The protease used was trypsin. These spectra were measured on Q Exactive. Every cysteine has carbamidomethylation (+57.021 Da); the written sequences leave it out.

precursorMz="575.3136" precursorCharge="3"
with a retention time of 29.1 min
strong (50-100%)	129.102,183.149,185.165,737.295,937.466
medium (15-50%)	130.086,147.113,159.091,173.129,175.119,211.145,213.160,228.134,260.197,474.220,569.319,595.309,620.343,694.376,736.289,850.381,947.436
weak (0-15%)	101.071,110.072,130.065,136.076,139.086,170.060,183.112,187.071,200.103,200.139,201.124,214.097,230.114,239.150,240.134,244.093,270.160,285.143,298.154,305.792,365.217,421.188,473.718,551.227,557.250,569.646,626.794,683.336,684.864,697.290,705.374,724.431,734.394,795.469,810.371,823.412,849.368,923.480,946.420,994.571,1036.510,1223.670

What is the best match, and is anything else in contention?
KWWTQAQAHDLVIK
Posterior probability: 0.95

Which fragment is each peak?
{"imm. Q": 101.071, "imm. H": 110.072, "y1-H2O": 129.102, "y1-NH3": 130.086, "y1": 147.113, "imm. W": 159.091, "y2": 260.197, "b2-NH3": 298.154, "b10++": 626.794, "b11++": 683.336, "y12++": 705.374, "y6": 724.431, "y7": 795.469, "y9": 994.571, "y11": 1223.670}

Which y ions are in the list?
y1, y2, y6, y7, y9, y11 and y12.

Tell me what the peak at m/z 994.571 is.
m/z 994.571 = y9; the last 9 residues (AQAHDLVIK), charge 1+.

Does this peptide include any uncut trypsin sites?
Missed cleavages: 1; C-terminal to K1.